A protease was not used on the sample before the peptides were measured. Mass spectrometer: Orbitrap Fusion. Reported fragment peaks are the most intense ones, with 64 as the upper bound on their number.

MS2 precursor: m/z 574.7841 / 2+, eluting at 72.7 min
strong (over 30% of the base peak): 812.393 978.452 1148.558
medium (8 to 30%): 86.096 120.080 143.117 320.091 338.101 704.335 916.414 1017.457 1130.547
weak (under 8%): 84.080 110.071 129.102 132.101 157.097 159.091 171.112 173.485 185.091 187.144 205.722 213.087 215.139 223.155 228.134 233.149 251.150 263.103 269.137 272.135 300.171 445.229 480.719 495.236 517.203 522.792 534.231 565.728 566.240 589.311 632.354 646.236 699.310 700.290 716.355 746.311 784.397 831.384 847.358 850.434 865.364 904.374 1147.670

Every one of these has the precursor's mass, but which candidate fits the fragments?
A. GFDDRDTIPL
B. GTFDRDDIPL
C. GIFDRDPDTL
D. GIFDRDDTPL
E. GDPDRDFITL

The answer is GIFDRDPDTL, option C. b and y ions that find a matching peak: 2 for A, 2 for B, 11 for C, 9 for D and 4 for E.

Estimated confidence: high, 99%
Peak labels: [(86.10, "immonium L/I"), (120.08, "immonium F"), (132.10, "y1"), (143.12, "a2"), (171.11, "b2"), (215.14, "y2-H2O"), (233.15, "y2"), (300.17, "b3-H2O"), (445.23, "y4"), (480.72, "y8-H2O++"), (534.23, "FDRD internal"), (589.31, "b5"), (704.34, "b6"), (716.36, "y6"), (831.38, "y7"), (916.41, "b8"), (978.45, "y8"), (1017.46, "b9"), (1148.56, "p")]